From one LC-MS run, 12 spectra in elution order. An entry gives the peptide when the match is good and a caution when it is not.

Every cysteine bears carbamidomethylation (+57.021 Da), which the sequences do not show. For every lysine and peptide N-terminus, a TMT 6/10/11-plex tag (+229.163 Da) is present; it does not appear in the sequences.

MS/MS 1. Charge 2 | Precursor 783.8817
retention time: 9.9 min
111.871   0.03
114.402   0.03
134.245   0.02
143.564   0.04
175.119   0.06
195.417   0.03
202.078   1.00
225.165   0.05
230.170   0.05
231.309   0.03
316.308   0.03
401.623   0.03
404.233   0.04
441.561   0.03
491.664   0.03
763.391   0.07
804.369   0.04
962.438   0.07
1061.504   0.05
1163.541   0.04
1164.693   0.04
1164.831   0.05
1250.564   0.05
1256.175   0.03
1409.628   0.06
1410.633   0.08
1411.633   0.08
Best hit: no confident match
Observed mass: 1565.749 Da

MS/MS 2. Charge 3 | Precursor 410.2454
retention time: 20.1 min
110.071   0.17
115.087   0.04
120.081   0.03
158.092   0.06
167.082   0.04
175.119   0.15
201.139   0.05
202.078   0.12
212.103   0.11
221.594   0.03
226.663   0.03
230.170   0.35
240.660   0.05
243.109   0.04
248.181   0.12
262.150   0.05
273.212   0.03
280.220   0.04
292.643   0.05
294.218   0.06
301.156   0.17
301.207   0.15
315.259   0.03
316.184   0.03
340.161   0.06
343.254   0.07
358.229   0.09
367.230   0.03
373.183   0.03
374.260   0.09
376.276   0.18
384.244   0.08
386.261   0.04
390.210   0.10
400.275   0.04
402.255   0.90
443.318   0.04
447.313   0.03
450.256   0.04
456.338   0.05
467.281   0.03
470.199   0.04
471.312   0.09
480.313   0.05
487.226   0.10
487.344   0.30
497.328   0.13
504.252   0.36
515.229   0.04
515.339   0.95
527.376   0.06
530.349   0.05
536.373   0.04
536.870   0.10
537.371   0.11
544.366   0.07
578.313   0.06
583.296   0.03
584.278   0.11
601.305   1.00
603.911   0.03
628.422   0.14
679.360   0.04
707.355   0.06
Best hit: ATILPNQSR, probability 0.99
Theoretical neutral mass: 1227.7138 Da
Explained intensity: 71%
Observed mass: 1227.714 Da
Residues whose order the peaks leave open: none
Ions assigned:
m/z 158.092: y1-NH3
m/z 175.119: y1
m/z 212.103: int. PN
m/z 230.170: cleaved tag
m/z 243.109: int. NQ
m/z 262.150: y2
m/z 273.212: a1
m/z 292.643: y5-NH3 2+
m/z 301.156: y5 2+
m/z 301.207: b1
m/z 340.161: int. PNQ
m/z 373.183: y3-NH3
m/z 374.260: a2
m/z 384.244: b2-H2O
m/z 390.210: y3
m/z 402.255: b2
m/z 487.226: y4-NH3
m/z 487.344: a3
m/z 497.328: b3-H2O
m/z 504.252: y4
m/z 515.339: b3
m/z 583.296: y5-H2O
m/z 584.278: y5-NH3
m/z 601.305: y5
m/z 628.422: b4

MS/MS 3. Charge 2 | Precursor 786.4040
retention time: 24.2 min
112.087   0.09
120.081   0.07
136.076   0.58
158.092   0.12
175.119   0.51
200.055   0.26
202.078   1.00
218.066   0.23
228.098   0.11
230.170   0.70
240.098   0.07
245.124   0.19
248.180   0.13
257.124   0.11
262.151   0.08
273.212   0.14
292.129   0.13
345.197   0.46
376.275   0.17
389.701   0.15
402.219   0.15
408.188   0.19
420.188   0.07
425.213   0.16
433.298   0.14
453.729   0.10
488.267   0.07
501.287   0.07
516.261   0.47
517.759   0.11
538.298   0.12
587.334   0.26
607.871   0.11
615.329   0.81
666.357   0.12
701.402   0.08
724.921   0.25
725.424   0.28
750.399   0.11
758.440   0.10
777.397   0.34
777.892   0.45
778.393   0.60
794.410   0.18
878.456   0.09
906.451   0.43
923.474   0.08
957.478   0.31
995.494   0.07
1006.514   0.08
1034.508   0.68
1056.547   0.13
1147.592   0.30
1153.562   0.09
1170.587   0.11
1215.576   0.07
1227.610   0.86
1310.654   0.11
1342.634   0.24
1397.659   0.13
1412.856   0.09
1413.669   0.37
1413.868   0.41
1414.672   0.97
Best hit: DGNVYQQIYSR, probability 0.99
Theoretical neutral mass: 1570.7943 Da
Explained intensity: 63%
Observed mass: 1570.793 Da
Residues whose order the peaks leave open: none
Ions assigned:
m/z 112.087: immonium R-NH3
m/z 136.076: immonium Y
m/z 158.092: y1-NH3
m/z 175.119: y1
m/z 230.170: cleaved tag
m/z 245.124: y2-NH3
m/z 257.124: int. QQ
m/z 262.151: y2
m/z 292.129: int. YQ
m/z 345.197: b1
m/z 402.219: b2
m/z 408.188: y3-NH3
m/z 420.188: int. YQQ
m/z 425.213: y3
m/z 488.267: a3
m/z 516.261: b3
m/z 538.298: y4
m/z 587.334: a4
m/z 615.329: b4
m/z 666.357: y5
m/z 750.399: a5
m/z 777.397: p-H2O 2+
m/z 777.892: p-NH3 2+
m/z 778.393: b5
m/z 794.410: y6
m/z 878.456: a6
m/z 906.451: b6
m/z 957.478: y7
m/z 1006.514: a7
m/z 1034.508: b7
m/z 1056.547: y8
m/z 1147.592: b8
m/z 1153.562: y9-NH3
m/z 1170.587: y9
m/z 1227.610: y10
m/z 1310.654: b9

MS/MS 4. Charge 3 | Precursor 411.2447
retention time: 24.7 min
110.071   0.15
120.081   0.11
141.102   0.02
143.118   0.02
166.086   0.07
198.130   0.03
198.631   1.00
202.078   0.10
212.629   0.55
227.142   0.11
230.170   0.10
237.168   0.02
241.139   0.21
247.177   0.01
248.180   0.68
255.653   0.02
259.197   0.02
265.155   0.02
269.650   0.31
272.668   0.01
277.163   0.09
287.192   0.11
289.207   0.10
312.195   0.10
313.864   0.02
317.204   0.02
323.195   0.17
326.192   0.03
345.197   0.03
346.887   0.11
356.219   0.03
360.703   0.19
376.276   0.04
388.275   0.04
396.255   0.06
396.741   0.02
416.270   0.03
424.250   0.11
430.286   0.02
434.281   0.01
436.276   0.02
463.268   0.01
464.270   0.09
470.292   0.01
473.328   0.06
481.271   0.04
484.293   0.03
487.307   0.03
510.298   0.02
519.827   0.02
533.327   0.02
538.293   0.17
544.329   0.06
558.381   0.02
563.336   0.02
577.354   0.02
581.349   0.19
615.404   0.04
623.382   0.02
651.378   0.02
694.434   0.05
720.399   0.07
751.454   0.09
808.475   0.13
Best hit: unassigned
Observed mass: 1230.712 Da

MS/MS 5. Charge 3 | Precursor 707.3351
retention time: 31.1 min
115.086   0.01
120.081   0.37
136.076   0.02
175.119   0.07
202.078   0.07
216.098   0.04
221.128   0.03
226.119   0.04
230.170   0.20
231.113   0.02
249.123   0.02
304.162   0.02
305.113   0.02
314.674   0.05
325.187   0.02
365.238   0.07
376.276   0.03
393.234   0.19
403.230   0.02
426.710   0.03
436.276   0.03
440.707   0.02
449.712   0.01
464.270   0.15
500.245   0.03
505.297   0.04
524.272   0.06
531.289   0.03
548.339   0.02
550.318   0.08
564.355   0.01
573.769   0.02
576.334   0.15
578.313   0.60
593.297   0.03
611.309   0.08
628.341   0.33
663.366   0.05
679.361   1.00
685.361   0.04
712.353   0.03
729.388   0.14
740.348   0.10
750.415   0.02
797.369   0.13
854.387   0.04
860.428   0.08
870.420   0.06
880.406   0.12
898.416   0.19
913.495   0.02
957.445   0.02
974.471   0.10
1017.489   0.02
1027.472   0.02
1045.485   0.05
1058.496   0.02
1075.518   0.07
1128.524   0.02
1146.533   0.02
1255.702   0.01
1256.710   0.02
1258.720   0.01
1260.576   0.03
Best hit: YMSEGTFTNMTPQVER, probability 0.99
Theoretical neutral mass: 2118.9917 Da
Explained intensity: 53%
Observed mass: 2118.983 Da
Residues whose order the peaks leave open: none
Ions assigned:
m/z 120.081: immonium F
m/z 136.076: immonium Y
m/z 175.119: y1
m/z 216.098: int. TN
m/z 221.128: int. TF-CO
m/z 226.119: int. PQ
m/z 230.170: cleaved tag
m/z 231.113: int. TF-H2O
m/z 249.123: int. TF
m/z 304.162: y2
m/z 314.674: y5 2+
m/z 325.187: int. PQV
m/z 365.238: a1
m/z 393.234: b1
m/z 403.230: y3
m/z 524.272: b2
m/z 531.289: y4
m/z 593.297: b3-H2O
m/z 611.309: b3
m/z 628.341: y5
m/z 712.353: a4
m/z 729.388: y6
m/z 740.348: b4
m/z 797.369: b5
m/z 860.428: y7
m/z 870.420: a6
m/z 880.406: b6-H2O
m/z 898.416: b6
m/z 957.445: y8-NH3
m/z 974.471: y8
m/z 1017.489: a7
m/z 1027.472: b7-H2O
m/z 1045.485: b7
m/z 1058.496: y9-NH3
m/z 1075.518: y9
m/z 1128.524: b8-H2O
m/z 1146.533: b8
m/z 1260.576: b9

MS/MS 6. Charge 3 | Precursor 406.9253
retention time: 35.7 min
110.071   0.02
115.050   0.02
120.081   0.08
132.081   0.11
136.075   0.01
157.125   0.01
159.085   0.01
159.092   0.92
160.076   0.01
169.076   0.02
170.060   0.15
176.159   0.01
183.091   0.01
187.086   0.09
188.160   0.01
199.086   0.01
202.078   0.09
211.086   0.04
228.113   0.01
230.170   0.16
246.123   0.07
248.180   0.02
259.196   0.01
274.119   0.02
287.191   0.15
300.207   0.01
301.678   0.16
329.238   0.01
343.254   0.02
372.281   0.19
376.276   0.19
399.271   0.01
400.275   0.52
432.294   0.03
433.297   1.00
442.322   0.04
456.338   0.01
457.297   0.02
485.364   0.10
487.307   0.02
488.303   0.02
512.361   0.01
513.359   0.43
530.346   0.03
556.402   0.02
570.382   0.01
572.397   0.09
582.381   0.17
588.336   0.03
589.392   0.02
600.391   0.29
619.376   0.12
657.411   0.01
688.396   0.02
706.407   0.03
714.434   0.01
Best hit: GLLSWGK, probability 0.90
Theoretical neutral mass: 1217.7538 Da
Explained intensity: 81%
Observed mass: 1217.754 Da
Residues whose order the peaks leave open: none
Ions assigned:
m/z 159.092: immonium W
m/z 230.170: cleaved tag
m/z 246.123: int. SW-CO
m/z 259.196: a1
m/z 274.119: int. SW
m/z 287.191: b1
m/z 301.678: y3-NH3 2+
m/z 372.281: a2
m/z 376.276: y1
m/z 400.275: b2
m/z 433.297: y2
m/z 485.364: a3
m/z 513.359: b3
m/z 572.397: a4
m/z 582.381: b4-H2O
m/z 600.391: b4
m/z 619.376: y3
m/z 688.396: y4-H2O
m/z 706.407: y4

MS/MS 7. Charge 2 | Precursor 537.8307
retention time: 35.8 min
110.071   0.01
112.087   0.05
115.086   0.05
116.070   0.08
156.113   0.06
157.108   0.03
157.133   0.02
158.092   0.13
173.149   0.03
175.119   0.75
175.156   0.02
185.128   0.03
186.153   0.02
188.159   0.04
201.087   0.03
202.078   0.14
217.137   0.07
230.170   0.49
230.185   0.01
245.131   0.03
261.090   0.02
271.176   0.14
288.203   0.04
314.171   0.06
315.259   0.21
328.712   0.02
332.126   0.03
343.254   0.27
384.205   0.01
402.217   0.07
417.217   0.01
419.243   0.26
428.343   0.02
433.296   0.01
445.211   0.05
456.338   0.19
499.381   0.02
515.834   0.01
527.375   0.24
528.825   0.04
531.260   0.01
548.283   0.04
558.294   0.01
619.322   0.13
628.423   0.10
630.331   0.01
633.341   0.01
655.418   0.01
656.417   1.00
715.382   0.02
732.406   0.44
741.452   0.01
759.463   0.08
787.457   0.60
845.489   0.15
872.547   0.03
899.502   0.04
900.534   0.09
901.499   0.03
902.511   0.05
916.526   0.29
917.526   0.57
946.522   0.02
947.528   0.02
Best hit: ILAEMIR, probability 0.99
Theoretical neutral mass: 1073.6470 Da
Explained intensity: 77%
Observed mass: 1073.647 Da
Residues whose order the peaks leave open: none
Ions assigned:
m/z 112.087: immonium R-NH3
m/z 157.108: y1-H2O
m/z 157.133: int. LA-CO
m/z 158.092: y1-NH3
m/z 175.119: y1
m/z 185.128: int. LA
m/z 201.087: int. AE
m/z 217.137: int. MI-CO
m/z 230.170: cleaved tag
m/z 245.131: int. MI
m/z 261.090: int. EM
m/z 271.176: y2-NH3
m/z 288.203: y2
m/z 314.171: int. LAE
m/z 315.259: a1
m/z 332.126: int. AEM
m/z 343.254: b1
m/z 402.217: y3-NH3
m/z 419.243: y3
m/z 428.343: a2
m/z 445.211: int. LAEM
m/z 456.338: b2
m/z 499.381: a3
m/z 527.375: b3
m/z 528.825: p-H2O 2+
m/z 531.260: y4-NH3
m/z 548.283: y4
m/z 619.322: y5
m/z 628.423: a4
m/z 656.417: b4
m/z 715.382: y6-NH3
m/z 732.406: y6
m/z 759.463: a5
m/z 787.457: b5
m/z 872.547: a6
m/z 900.534: b6

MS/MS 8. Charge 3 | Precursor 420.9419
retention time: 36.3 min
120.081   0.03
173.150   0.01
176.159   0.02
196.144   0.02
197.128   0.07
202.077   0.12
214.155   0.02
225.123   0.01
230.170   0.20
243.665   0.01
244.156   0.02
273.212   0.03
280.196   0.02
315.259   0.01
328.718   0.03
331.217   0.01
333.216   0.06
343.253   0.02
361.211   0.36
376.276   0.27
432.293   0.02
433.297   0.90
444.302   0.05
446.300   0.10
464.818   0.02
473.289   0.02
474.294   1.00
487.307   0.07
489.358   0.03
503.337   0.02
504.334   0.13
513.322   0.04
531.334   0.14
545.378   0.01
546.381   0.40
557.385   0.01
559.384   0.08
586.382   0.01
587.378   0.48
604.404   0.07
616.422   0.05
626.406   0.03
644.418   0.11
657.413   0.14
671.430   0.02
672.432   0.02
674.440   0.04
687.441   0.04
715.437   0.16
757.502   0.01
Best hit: MLIQLGK, probability 0.95
Theoretical neutral mass: 1259.8041 Da
Explained intensity: 76%
Observed mass: 1259.804 Da
Residues whose order the peaks leave open: none
Ions assigned:
m/z 230.170: cleaved tag
m/z 333.216: a1
m/z 361.211: b1
m/z 376.276: y1
m/z 433.297: y2
m/z 446.300: a2
m/z 474.294: b2
m/z 546.381: y3
m/z 559.384: a3
m/z 587.378: b3
m/z 657.413: y4-NH3
m/z 674.440: y4
m/z 687.441: a4
m/z 715.437: b4

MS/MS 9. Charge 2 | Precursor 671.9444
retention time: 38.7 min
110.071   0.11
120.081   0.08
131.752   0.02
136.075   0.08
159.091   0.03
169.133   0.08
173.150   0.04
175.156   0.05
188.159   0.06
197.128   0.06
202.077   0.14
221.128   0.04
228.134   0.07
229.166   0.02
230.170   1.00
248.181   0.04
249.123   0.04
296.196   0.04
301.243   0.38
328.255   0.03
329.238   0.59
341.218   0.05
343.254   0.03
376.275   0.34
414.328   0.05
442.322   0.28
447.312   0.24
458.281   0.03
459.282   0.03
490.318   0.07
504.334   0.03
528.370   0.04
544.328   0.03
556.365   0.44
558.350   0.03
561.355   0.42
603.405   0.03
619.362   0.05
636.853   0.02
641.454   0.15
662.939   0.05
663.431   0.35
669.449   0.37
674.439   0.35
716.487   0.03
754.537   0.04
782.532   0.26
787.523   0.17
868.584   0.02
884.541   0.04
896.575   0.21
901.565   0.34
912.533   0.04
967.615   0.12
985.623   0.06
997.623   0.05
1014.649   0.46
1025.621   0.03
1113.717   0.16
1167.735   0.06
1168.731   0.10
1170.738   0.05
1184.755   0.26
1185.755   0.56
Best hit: VINALINK, probability 0.95
Theoretical neutral mass: 1341.8750 Da
Explained intensity: 52%
Observed mass: 1341.874 Da
Residues whose order the peaks leave open: none
Ions assigned:
m/z 228.134: int. IN
m/z 230.170: cleaved tag
m/z 301.243: a1
m/z 329.238: b1
m/z 341.218: int. LIN
m/z 376.275: y1
m/z 414.328: a2
m/z 442.322: b2
m/z 490.318: y2
m/z 528.370: a3
m/z 556.365: b3
m/z 603.405: y3
m/z 662.939: p-H2O 2+
m/z 663.431: p-NH3 2+
m/z 716.487: y4
m/z 787.523: y5
m/z 884.541: y6-NH3
m/z 901.565: y6
m/z 967.615: b7
m/z 997.623: y7-NH3
m/z 1014.649: y7

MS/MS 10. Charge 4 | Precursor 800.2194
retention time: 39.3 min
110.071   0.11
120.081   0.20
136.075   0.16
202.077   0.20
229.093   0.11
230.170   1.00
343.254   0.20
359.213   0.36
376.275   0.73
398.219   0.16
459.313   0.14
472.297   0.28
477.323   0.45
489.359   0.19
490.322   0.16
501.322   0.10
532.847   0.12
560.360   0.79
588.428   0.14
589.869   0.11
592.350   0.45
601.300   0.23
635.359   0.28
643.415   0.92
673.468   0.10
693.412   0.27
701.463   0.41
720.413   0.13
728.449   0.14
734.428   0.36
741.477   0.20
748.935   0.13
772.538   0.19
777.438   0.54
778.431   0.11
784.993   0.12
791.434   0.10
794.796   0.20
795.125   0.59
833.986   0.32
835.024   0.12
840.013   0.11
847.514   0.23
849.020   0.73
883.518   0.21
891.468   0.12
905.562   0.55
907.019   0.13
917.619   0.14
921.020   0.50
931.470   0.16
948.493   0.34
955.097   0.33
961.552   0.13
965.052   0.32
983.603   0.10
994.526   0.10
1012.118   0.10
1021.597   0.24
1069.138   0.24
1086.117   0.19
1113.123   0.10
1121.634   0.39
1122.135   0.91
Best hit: LASINLSKPVSQIVGGNLGNGQDTK, probability 0.99
Theoretical neutral mass: 3196.8388 Da
Explained intensity: 42%
Observed mass: 3196.848 Da
Residues whose order the peaks leave open: A2-S3, I4-N5, L6-K8, P9-V10, N20-G21
Ions assigned:
m/z 229.093: int. GGN
m/z 230.170: cleaved tag
m/z 343.254: b1
m/z 376.275: y1
m/z 459.313: y2-H2O
m/z 477.323: y2
m/z 501.322: b3
m/z 592.350: y3
m/z 643.415: b8 2+
m/z 720.413: y4
m/z 728.449: b5
m/z 741.477: b10 2+
m/z 784.993: b11 2+
m/z 840.013: b12-H2O 2+
m/z 849.020: b12 2+
m/z 891.468: y6
m/z 905.562: b13 2+
m/z 931.470: y7-NH3
m/z 948.493: y7
m/z 955.097: b14 2+
m/z 983.603: b15 2+
m/z 1012.118: b16 2+
m/z 1069.138: b17 2+

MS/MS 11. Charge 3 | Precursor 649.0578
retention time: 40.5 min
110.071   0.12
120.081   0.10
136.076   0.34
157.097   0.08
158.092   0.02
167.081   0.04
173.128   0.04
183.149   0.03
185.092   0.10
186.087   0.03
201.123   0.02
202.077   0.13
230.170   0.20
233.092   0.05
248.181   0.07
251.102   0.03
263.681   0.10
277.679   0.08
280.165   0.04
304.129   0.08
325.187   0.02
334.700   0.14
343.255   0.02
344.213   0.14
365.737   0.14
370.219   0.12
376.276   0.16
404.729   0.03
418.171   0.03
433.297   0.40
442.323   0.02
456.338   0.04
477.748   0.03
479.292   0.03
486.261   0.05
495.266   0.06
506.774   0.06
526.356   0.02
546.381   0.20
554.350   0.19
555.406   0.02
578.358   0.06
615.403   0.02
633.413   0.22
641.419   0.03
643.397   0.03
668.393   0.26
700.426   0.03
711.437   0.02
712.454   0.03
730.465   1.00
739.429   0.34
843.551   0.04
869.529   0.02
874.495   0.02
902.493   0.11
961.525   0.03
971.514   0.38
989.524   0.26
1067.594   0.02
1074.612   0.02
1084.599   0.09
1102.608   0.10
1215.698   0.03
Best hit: NPINAYSIIPSIGK, probability 0.99
Theoretical neutral mass: 1944.1450 Da
Explained intensity: 77%
Observed mass: 1944.152 Da
Residues whose order the peaks leave open: P2-I3
Ions assigned:
m/z 136.076: immonium Y
m/z 157.097: int. PS-CO
m/z 158.092: int. NA-CO
m/z 167.081: int. PS-H2O
m/z 173.128: int. SI-CO
m/z 185.092: int. PS
m/z 186.087: int. NA
m/z 201.123: int. SI
m/z 230.170: cleaved tag
m/z 233.092: int. YS-H2O
m/z 251.102: int. YS
m/z 325.187: int. PIN
m/z 344.213: b1
m/z 365.737: y5 2+
m/z 376.276: y1
m/z 433.297: y2
m/z 526.356: a3
m/z 546.381: y3
m/z 554.350: b3
m/z 615.403: y4-H2O
m/z 633.413: y4
m/z 668.393: b4
m/z 711.437: a5
m/z 712.454: y5-H2O
m/z 730.465: y5
m/z 739.429: b5
m/z 843.551: y6
m/z 874.495: a6
m/z 902.493: b6
m/z 961.525: a7
m/z 971.514: b7-H2O
m/z 989.524: b7
m/z 1074.612: a8
m/z 1084.599: b8-H2O
m/z 1102.608: b8
m/z 1215.698: b9

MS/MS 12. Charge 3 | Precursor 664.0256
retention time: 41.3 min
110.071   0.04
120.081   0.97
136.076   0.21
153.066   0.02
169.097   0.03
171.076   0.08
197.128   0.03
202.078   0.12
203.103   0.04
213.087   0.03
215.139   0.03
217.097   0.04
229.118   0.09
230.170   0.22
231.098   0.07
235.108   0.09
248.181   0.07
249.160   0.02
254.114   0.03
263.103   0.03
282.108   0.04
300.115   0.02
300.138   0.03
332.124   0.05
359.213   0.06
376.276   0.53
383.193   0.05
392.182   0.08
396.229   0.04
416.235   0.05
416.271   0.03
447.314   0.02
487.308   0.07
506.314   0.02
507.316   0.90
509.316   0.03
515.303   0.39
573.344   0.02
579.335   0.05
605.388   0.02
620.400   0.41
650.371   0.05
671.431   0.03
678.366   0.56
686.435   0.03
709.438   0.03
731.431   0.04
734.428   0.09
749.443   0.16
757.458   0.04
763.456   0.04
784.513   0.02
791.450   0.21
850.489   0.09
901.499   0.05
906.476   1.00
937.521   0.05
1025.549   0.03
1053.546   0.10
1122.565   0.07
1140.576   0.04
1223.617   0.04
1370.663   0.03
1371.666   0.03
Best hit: EGVYLDFSTEIMK, probability 0.99
Theoretical neutral mass: 1989.0535 Da
Explained intensity: 85%
Observed mass: 1989.055 Da
Residues whose order the peaks leave open: none
Ions assigned:
m/z 120.081: immonium F
m/z 136.076: immonium Y
m/z 203.103: int. TE-CO
m/z 213.087: int. TE-H2O
m/z 217.097: int. FS-H2O
m/z 229.118: int. LD
m/z 230.170: cleaved tag
m/z 231.098: int. TE
m/z 235.108: int. FS
m/z 263.103: int. DF
m/z 359.213: b1
m/z 376.276: y1
m/z 392.182: int. YLD
m/z 416.235: b2
m/z 487.308: a3
m/z 507.316: y2
m/z 515.303: b3
m/z 620.400: y3
m/z 650.371: a4
m/z 678.366: b4
m/z 731.431: y4-H2O
m/z 749.443: y4
m/z 763.456: a5
m/z 791.450: b5
m/z 850.489: y5
m/z 906.476: b6
m/z 937.521: y6
m/z 1025.549: a7
m/z 1053.546: b7
m/z 1122.565: b8-H2O
m/z 1140.576: b8
m/z 1223.617: b9-H2O
m/z 1370.663: b10
m/z 1371.666: b10 M+1

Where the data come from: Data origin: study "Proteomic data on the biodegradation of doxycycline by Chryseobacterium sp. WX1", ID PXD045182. The analysed material came from Chryseobacterium sp. P567. Conditions of this sample: strain: WX1; material: cells; time: 24 h; medium: doxycycline degradation medium. The digestion used trypsin. Which instrument and fragmentation? Orbitrap Exploris 480 and HCD.